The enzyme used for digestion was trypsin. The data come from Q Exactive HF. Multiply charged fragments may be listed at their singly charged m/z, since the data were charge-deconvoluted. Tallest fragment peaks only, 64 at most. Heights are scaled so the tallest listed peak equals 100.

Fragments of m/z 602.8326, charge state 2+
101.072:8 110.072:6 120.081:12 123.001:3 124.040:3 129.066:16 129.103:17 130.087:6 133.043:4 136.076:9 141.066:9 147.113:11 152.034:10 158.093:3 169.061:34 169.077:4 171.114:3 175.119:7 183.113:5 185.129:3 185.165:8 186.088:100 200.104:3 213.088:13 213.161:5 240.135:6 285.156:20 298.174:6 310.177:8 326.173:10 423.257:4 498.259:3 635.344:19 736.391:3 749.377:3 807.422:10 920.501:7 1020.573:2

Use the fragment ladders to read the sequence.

At charge 2+, a precursor m/z of 602.8326 gives a neutral mass of 1203.651 Da.

For the y series, read from the C-terminus and start from water plus a proton (19.018):
y1 147.113: +128.095 = K
y2 310.177: +163.064 = Y
y3 423.257: +113.080 = L/I
y5 635.344: +212.087 = possibly D + P
y6 736.391: +101.047 = T
y7 807.422: +71.031 = A
y8 920.501: +113.079 = L/I
Last y ion to MH+: 284.16 = possibly Q + R

Beginning at a proton (1.007), read the b ions from the N-terminus:
b2 186.088: +185.081 = possibly A + N, or G + Q
b3 285.156: +99.068 = V

The steps fix [185.081 Da]VLAT[212.087 Da]LYK, where a mass stands for residues that they leave open. Leu and Ile weigh the same, so both are written L.

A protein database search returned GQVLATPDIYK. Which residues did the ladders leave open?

185.081 Da is GQ, whose residues add up to 185.080.
212.087 Da is PD, whose residues add up to 212.080.
Peptide mass: 1203.650 Da (calculated).

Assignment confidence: 99%
Interpreted peaks:
Imm-Q: 101.072
y1-H2O: 129.103
y1-NH3: 130.087
Imm-Y: 136.076
y1: 147.113
a2: 158.093
b2-NH3: 169.061
int(LA): 185.129
int(VL-CO): 185.165
b2: 186.088
int(PD): 213.088
int(VL): 213.161
b3: 285.156
y2: 310.177
int(PDI): 326.173
y3: 423.257
y5: 635.344
y6: 736.391
y7: 807.422
y8: 920.501